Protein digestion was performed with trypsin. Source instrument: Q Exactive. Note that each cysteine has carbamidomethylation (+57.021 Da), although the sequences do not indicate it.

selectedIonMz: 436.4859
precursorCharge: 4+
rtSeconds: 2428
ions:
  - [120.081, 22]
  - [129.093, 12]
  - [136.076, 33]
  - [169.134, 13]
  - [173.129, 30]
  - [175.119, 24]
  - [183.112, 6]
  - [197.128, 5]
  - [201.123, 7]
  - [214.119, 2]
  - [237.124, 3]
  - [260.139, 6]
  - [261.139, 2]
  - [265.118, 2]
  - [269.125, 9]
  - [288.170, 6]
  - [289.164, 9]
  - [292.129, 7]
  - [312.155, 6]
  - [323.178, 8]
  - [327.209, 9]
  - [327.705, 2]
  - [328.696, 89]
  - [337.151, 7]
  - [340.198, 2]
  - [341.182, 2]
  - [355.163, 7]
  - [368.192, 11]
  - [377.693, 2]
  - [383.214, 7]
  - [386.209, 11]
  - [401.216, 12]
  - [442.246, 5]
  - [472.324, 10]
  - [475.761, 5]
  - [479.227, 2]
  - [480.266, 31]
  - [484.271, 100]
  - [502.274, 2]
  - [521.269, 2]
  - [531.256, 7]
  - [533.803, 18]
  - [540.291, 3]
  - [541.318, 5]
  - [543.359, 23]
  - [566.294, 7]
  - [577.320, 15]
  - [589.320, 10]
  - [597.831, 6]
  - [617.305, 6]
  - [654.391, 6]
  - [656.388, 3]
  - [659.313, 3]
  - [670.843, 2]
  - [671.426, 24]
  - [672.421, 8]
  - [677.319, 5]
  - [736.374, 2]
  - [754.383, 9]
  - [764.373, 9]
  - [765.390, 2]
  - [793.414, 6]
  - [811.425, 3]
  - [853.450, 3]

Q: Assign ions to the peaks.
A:
y1+ +R: 175.119
y3+ +PE: 401.216
y5+ +VR: 656.388
y5++: 328.696
y8++ +PVD: 484.271
y8+++: 323.178
y9++ +V: 533.803
y10++ +Q: 597.831
b3+ +VGG: 214.119
b5+ +AT: 386.209
b7+ +YQ: 677.319
y4-NH3+: 540.291
y6-NH3+: 754.383
y6-NH3++: 377.693
y7-NH3+: 853.450
y8-NH3++: 475.761
y10-NH3++: 589.320
y11-NH3++: 670.843
b5-H2O+: 368.192
b6-H2O+: 531.256
b7-H2O+: 659.313
internal-VP-CO: 169.134
internal-VP: 197.128
internal-TY-CO: 237.124
internal-TY: 265.118
internal-YQ: 292.129
internal-PVD: 312.155
imm Y: 136.076

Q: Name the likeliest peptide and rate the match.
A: VGGATYQVPVDVRPER
Match confidence: 99%